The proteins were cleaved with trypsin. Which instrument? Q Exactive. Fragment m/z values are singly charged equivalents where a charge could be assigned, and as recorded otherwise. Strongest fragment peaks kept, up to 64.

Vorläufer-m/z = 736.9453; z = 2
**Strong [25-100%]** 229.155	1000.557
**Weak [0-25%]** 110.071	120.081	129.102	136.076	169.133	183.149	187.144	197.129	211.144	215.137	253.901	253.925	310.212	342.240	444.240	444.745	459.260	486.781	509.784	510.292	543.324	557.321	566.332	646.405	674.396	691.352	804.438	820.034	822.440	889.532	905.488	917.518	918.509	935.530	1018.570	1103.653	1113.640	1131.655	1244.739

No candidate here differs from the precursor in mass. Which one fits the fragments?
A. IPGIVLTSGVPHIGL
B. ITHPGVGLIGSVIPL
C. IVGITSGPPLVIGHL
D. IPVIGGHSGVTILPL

It's D: IPVIGGHSGVTILPL. Series b and y, matched ions: 1 for A, 6 for B, 0 for C and 12 for D.

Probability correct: 99%
Assigned peaks: H immonium = 110.07 | internal-PV-CO = 169.13 | a2 = 183.15 | internal-TI-CO = 187.14 | internal-PV = 197.13 | b2 = 211.14 | internal-TI = 215.14 | y2 = 229.16 | b3 = 310.21 | y3 = 342.24 | b10++ = 459.26 | b11++ = 509.78 | b12-H2O++ = 557.32 | b12++ = 566.33 | a7 = 646.41 | b7 = 674.40 | b10 = 917.52 | b11-H2O = 1000.56 | b11 = 1018.57 | a12 = 1103.65 | b12-H2O = 1113.64 | b12 = 1131.66 | b13 = 1244.74